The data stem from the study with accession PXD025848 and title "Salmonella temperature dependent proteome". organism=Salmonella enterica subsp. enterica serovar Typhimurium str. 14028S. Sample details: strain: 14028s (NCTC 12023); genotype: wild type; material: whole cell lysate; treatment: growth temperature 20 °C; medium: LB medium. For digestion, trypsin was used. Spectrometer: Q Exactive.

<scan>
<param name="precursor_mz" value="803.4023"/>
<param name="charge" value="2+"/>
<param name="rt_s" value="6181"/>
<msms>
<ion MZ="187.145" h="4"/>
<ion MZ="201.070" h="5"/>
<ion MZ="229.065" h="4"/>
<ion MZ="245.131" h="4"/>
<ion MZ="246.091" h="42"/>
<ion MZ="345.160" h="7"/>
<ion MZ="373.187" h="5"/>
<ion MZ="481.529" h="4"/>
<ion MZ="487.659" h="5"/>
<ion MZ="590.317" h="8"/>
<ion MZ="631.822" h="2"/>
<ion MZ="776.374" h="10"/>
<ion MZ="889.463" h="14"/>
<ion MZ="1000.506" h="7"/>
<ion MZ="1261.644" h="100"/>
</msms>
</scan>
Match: MNVPFQLADNTLDK (probable)
PTMs: none; Elemental formula: C70H112N18O23S; Theoretical neutral mass: 1604.7868 Da; Precursor error: +2.0 ppm; Explained intensity: 86%; Bond coverage: 5 of 13; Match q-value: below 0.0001; Measured neutral mass: 1604.790 Da
Peak assignments: 590.317 = y5, 776.374 = y7, 889.463 = y8, 1261.644 = y11, 246.091 = b2, 345.160 = b3, 229.065 = b2-NH3, 373.187 = internal PFQ